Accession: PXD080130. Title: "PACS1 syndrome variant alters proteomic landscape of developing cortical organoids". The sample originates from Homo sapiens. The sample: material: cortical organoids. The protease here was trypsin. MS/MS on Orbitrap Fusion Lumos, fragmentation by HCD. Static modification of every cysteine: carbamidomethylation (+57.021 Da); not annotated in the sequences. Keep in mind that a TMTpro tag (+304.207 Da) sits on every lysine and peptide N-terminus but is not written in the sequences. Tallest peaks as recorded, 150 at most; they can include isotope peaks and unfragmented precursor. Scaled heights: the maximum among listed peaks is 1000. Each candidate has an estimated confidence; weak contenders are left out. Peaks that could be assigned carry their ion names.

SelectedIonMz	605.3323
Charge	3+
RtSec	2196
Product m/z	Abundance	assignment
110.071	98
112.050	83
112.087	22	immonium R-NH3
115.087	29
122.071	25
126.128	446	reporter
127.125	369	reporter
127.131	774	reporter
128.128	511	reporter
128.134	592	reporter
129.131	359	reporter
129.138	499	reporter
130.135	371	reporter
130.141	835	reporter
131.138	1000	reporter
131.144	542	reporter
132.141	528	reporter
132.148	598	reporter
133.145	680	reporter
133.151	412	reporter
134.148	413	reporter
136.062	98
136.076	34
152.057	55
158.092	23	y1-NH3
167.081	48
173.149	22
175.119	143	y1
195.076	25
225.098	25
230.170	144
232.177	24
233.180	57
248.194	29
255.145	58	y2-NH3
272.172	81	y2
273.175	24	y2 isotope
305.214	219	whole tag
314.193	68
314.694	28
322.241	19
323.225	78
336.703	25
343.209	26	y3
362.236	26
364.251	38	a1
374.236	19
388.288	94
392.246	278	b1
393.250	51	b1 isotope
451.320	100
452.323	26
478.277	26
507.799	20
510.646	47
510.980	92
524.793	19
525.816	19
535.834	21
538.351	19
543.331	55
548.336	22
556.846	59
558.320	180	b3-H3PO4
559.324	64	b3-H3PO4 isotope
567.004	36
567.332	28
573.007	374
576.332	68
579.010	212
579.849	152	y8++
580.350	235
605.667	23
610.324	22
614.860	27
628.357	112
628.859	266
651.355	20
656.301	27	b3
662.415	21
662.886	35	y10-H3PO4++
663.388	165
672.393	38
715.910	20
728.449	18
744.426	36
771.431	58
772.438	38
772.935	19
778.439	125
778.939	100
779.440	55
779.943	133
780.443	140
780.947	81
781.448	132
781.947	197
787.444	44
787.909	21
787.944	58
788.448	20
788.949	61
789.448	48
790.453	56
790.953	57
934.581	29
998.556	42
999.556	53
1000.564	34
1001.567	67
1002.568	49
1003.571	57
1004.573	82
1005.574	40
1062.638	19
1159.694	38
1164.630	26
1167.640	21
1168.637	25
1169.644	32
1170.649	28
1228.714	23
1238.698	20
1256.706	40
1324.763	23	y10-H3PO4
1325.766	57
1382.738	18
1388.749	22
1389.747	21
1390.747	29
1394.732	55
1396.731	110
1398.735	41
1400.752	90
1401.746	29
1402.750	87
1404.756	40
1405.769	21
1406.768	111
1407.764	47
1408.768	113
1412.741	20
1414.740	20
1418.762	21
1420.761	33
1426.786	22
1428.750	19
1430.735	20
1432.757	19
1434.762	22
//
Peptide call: SPS[Phospho]PQGTKAPR, probability 0.95
Molecular formula: C63[13C]14H131N18[15N]4O25P; Calculated mass: 1812.9744 Da; Mass error: +0.3 ppm; Cleavages seen: 5 of 10; Observed mass: 1812.975 Da; Residues whose order the peaks leave open: P2-S3, P4-K8